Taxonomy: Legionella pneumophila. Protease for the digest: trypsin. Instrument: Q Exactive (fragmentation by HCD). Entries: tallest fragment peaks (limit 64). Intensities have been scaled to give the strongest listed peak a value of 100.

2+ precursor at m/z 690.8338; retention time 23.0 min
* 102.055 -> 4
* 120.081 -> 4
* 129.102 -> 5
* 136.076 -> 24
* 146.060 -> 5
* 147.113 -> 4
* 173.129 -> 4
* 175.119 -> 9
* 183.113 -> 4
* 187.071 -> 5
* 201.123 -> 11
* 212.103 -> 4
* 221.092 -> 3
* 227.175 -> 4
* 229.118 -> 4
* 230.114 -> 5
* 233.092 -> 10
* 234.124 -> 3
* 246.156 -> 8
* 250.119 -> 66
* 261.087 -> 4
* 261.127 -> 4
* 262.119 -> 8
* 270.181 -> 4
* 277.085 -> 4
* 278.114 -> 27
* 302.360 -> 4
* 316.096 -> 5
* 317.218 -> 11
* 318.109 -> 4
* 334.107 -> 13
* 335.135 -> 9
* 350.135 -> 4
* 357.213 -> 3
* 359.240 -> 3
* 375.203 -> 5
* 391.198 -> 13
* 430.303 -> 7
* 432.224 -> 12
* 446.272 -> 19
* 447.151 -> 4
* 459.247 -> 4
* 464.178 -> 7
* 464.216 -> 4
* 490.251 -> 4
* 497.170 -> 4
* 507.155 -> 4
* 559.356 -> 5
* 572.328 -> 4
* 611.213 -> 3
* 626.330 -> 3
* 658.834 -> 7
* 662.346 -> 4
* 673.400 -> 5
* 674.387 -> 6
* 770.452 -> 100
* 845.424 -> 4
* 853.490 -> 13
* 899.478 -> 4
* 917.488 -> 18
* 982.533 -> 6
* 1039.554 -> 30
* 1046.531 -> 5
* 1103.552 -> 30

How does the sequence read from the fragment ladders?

For the precursor at m/z 690.8338 in charge state 2+, the neutral mass is 1379.653 Da.

Reading from the C-terminal end, the y series starts at water plus a proton (19.018):
y1 175.119: +156.101 = R
y2 246.156: +71.037 = A
y3 359.240: +113.084 = L/I
y4 446.272: +87.032 = S
y5 559.356: +113.084 = L/I
y6 673.400: +114.044 = N
y7 770.452: +97.052 = P
y8 917.488: +147.036 = M(+15.99)
y9 1046.531: +129.043 = E
y10 1103.552: +57.021 = G
End of the y ladder to MH+: 277.11 = perhaps N + Y (order unknown)

Reading the b ions from the N-terminus, with a proton (1.007) as the start:
b2 278.114: +277.107 = perhaps N + Y (order unknown)
b3 335.135: +57.021 = G
b4 464.178: +129.043 = E
b5 611.213: +147.035 = M(+15.99)

Sequence with mass gaps: [277.107]GEM(ox)PNLSLAR. Each L may be isoleucine.

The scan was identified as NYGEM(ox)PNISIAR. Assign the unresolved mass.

277.107: NY, 277.106 by calculation
Whole peptide: calculated 1379.650 Da, measured 1379.653.

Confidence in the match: 0.99
Ions assigned: 102.055 is immonium E | 136.076 is immonium Y | 173.129 is internal IS-CO | 175.119 is y1 | 183.113 is internal IS-H2O | 187.071 is internal GE | 201.123 is internal IS | 212.103 is internal PN | 221.092 is internal YG | 246.156 is y2 | 250.119 is a2 | 261.087 is b2-NH3 | 277.085 is internal EM(ox) | 278.114 is b2 | 316.096 is internal GEM(ox)-H2O | 318.109 is b3-NH3 | 334.107 is internal GEM(ox) | 335.135 is b3 | 350.135 is internal YGE | 359.240 is y3 | 446.272 is y4 | 447.151 is b4-NH3 | 459.247 is y8++ | 464.178 is b4 | 497.170 is internal YGEM(ox) | 559.356 is y5 | 611.213 is b5 | 658.834 is prec-CH4SO++ | 673.400 is y6 | 770.452 is y7 | 853.490 is y8-CH4SO | 899.478 is y8-H2O | 917.488 is y8 | 982.533 is y9-CH4SO | 1039.554 is y10-CH4SO | 1046.531 is y9 | 1103.552 is y10